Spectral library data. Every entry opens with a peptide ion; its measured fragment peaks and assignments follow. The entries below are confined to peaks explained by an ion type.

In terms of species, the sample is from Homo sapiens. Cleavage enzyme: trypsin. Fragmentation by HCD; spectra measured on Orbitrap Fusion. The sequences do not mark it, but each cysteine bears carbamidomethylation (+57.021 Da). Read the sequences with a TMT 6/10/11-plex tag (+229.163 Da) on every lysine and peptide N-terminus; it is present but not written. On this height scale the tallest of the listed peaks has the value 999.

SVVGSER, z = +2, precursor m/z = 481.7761
<peaks>
158.0916; I=256 y1-NH3+,
175.1183; I=999 y1+,
217.0810; I=47 int SE,
230.1694; I=518 whole tag,
287.1343; I=58 y2-NH3+,
289.2082; I=37 a1+,
317.2008; I=245 b1+,
374.1646; I=57 y3-NH3+,
388.2744; I=117 a2+,
398.2578; I=36 b2-H2O+,
416.2704; I=383 b2+,
431.1869; I=77 y4-NH3+,
448.2123; I=92 y4+,
487.3439; I=57 a3+,
515.3365; I=283 b3+,
530.2535; I=54 y5-NH3+,
547.2811; I=129 y5+,
572.3580; I=271 b4+,
631.3938; I=118 a5+,
641.3821; I=88 b5-H2O+,
646.3516; I=131 y6+,
659.3899; I=263 b5+
</peaks>
Assignment confidence: confident, 99%

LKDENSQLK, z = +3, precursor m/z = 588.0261
<peaks>
230.1694; I=999 whole tag,
315.2589; I=89 a1+,
343.2545; I=132 b1+,
350.7596; I=84 b2++,
376.2738; I=568 y1+,
408.2714; I=818 b3++,
472.7917; I=194 b4++,
489.3558; I=336 y2+,
529.8155; I=216 b5++,
573.3315; I=168 b6++,
582.3554; I=381 precursor-NH3+++,
617.4176; I=141 y3+,
637.3600; I=236 b7++,
693.8982; I=136 b8++,
704.4444; I=173 y4+,
710.4114; I=98 y8++,
818.4865; I=120 y5+,
947.5364; I=171 y6+,
1062.5715; I=119 y7+
</peaks>
Assignment confidence: confident, 99%

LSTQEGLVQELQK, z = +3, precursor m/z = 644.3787
<peaks>
228.1340; I=105 int VQ,
230.1693; I=616 whole tag,
240.0965; I=92 int QE-H2O,
258.1078; I=125 int QE,
315.2567; I=39 a1+,
343.2538; I=68 b1+,
357.1758; I=54 int VQE,
376.2748; I=764 y1+,
428.7589; I=57 y5-H2O++,
430.2854; I=77 b2+,
486.3242; I=48 y2-H2O+,
487.3051; I=195 y6++,
504.3333; I=564 y2+,
513.3217; I=50 b3-H2O+,
531.3353; I=156 b3+,
617.4178; I=362 y3+,
659.3892; I=241 b4+,
728.4518; I=35 y4-H2O+,
729.4448; I=42 y4-NH3+,
746.4561; I=242 y4+,
760.4371; I=47 a5+,
788.4354; I=163 b5+,
845.4530; I=999 b6+,
857.4886; I=94 y5-NH3+,
874.5226; I=221 y5+,
930.5406; I=262 a7+,
958.5361; I=531 b7+,
1057.6141; I=193 b8+
</peaks>
Assignment confidence: confident, 99%

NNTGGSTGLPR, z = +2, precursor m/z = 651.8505
<peaks>
158.0918; I=284 y1-NH3+,
175.1185; I=387 y1+,
230.1699; I=900 whole tag,
255.1445; I=999 y2-NH3+,
272.1698; I=416 y2+,
316.2178; I=150 a1+,
344.2128; I=315 b1+,
430.2585; I=105 a2+,
442.2761; I=97 y4+,
458.2540; I=229 b2+,
531.3079; I=75 a3+,
559.3005; I=169 b3+,
642.8439; I=152 precursor-H2O++,
643.3373; I=488 precursor-NH3++,
673.3435; I=230 b5+,
727.3635; I=81 y8-NH3+,
732.3815; I=79 a6+,
744.3978; I=266 y8+,
760.3784; I=177 b6+,
845.4511; I=182 y9+,
861.4216; I=158 b7+,
900.4289; I=128 b8-H2O+,
901.4165; I=129 b8-NH3+,
918.4462; I=931 b8+,
942.4617; I=71 y10-NH3+,
959.4899; I=273 y10+,
1003.5274; I=291 a9+,
1031.5288; I=329 b9+
</peaks>
Assignment confidence: confident, 99%

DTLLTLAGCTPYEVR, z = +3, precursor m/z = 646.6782
<peaks>
133.0427; I=122 immonium C(cam),
136.0759; I=86 immonium Y,
158.0914; I=61 y1-NH3+,
175.1183; I=298 y1+,
185.1286; I=79 int LA,
187.1437; I=123 int TL-CO,
197.1276; I=125 int TL-H2O,
215.1378; I=68 int TL,
218.0589; I=57 int GC,
230.1696; I=219 whole tag,
233.1291; I=143 int PY-CO,
257.1618; I=50 y2-NH3+,
261.1223; I=122 int PY,
274.1864; I=354 y2+,
332.1756; I=67 y5++,
345.1963; I=101 b1+,
390.1629; I=169 int PYE,
403.2309; I=62 y3+,
418.2452; I=52 a2+,
446.2426; I=373 b2+,
531.3311; I=122 a3+,
541.3129; I=55 b3-H2O+,
559.3276; I=999 b3+,
566.2906; I=125 y4+,
644.4147; I=84 a4+,
663.3431; I=568 y5+,
672.4103; I=748 b4+,
755.4480; I=792 b5-H2O+,
764.3900; I=159 y6+,
773.4583; I=772 b5+,
868.5289; I=65 b6-H2O+,
886.5389; I=81 b6+,
924.4193; I=136 y7+,
981.4415; I=513 y8+,
1052.4807; I=300 y9+
</peaks>
Assignment confidence: confident, 99%

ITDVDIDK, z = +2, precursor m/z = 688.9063
<peaks>
217.0818; I=22 int TD,
230.1698; I=999 whole tag,
315.2583; I=220 a1+,
343.2537; I=200 b1+,
376.2747; I=484 y1+,
444.2996; I=83 b2+,
491.3054; I=97 y2+,
559.3273; I=409 b3+,
604.3860; I=191 y3+,
658.4005; I=89 b4+,
679.8988; I=22 precursor-H2O++,
719.4128; I=104 y4+,
773.4235; I=343 b5+,
818.4803; I=181 y5+,
886.5040; I=51 b6+,
933.5095; I=67 y6+,
1001.5358; I=154 b7+,
1034.5604; I=133 y7+
</peaks>
Assignment confidence: confident, 99%